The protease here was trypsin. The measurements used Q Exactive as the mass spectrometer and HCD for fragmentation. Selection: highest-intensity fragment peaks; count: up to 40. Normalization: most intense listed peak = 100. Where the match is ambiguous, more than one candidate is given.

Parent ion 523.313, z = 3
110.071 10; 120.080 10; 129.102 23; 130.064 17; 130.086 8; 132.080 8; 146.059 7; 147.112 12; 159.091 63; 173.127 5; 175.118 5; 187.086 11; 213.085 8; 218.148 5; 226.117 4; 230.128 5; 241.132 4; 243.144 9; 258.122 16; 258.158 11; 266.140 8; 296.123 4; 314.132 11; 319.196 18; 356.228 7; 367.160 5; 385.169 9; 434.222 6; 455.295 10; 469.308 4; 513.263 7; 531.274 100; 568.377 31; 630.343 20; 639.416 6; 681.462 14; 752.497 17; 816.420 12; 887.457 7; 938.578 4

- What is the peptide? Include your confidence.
  1. NKLVLIAWVPDTAK (99%)

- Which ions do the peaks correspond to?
  531.274 y5, 159.091 immonium W, 568.377 b5, 129.102 y1-H2O, 630.343 y6, 319.196 y3, 752.497 b7, 258.122 internal AW, 681.462 b6, 816.420 y7, 147.112 y1, 314.132 internal PDT, 455.295 b4, 243.144 b2, 385.169 internal PDTA, 266.140 y5^2, 213.085 internal PD, 130.086 y1-NH3, 887.457 y8, 513.263 y5-H2O, 356.228 b3, 434.222 y4, 218.148 y2, 230.128 internal AW-CO, 938.578 b8, 226.117 b2-NH3, 296.123 internal PDT-H2O